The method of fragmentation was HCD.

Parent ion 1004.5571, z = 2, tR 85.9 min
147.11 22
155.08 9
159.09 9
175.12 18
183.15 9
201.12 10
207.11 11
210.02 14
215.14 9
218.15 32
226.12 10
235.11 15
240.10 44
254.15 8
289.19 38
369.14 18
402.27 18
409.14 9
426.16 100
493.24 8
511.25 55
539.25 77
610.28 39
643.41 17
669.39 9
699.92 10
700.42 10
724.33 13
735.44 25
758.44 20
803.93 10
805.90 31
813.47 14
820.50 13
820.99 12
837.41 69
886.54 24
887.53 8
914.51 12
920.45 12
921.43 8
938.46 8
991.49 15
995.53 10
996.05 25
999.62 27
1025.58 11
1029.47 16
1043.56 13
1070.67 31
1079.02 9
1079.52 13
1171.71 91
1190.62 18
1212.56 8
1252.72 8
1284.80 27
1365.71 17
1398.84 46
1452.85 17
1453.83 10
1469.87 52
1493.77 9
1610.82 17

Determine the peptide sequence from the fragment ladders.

The 2+ precursor ion, m/z 1004.5571, has neutral mass 2007.100 Da.

y-ion ladder, read starting at the C-terminus, from H2O plus a proton (19.018):
y1 147.11: +128.09 = K
y2 218.15: +71.04 = A
y3 289.19: +71.04 = A
y4 402.27: +113.08 = L/I
y6 643.41: +241.14 = a gap that could be L/I + Q
y7 758.44: +115.03 = D
y8 886.54: +128.10 = K
y9 999.62: +113.08 = L/I
y11 1171.71: +172.09 = a gap that could be A + T
y12 1284.80: +113.09 = L/I
y13 1398.84: +114.04 = N
y14 1469.87: +71.03 = A
MH+ minus the last y ion: 538.24 = a gap that this step does not resolve

Take a proton (1.007) as the start and read the b series from the N-terminus:
b ion 240.10: +239.09 = a gap that this step does not resolve
b ion 369.14: +129.04 = E
b ion 426.16: +57.02 = G
b ion 539.25: +113.09 = L/I
b ion 610.28: +71.03 = A
b ion 724.33: +114.05 = N
b ion 837.41: +113.08 = L/I
b ion 938.46: +101.05 = T
b ion 1365.71: +427.25 = a gap that this step does not resolve
b ion 1493.77: +128.06 = Q

Joining the ladders at b 938.46 and y 999.62: 71.03 = A
Joining the ladders at b 1493.77 and y 402.27: 113.07 = L/I

Reading, N- to C-terminus: [239.09]EGLANLTALKDQLLAAK (unresolved stretches are given as masses). L = Leu or Ile.

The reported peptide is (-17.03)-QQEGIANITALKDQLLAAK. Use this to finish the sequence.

- (-17.03)-QQ: calculated 239.091, observed 239.09
The whole peptide comes to 2007.100 Da, against 2007.100 measured.

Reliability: 0.99
Ion assignments: 426.16 [b4]; 1171.71 [y11]; 539.25 [b5]; 837.41 [b8]; 511.25 [a5]; 1469.87 [y14]; 1398.84 [y13]; 240.10 [b2]; 610.28 [b6]; 289.19 [y3]; 218.15 [y2]; 1284.80 [y12]; 999.62 [y9]; 735.44 [y14²⁺]; 996.05 [precursor-NH3²⁺]; 886.54 [y8]; 147.11 [y1]; 758.44 [y7]; 402.27 [y4]; 369.14 [b3]; 1452.85 [y14-NH3]; 1365.71 [b13]; 643.41 [y6]; 991.49 [b10-H2O]; 820.50 [y16²⁺]; 724.33 [b7]; 920.45 [b9-H2O]; 803.93 [b15²⁺]; 700.42 [y13²⁺ M+1]; 699.92 [y13²⁺]; 201.12 [y2-NH3]; 409.14 [b4-NH3]; 1493.77 [b14]; 215.14 [int(IT)]; 938.46 [b9]; 921.43 [b9-NH3]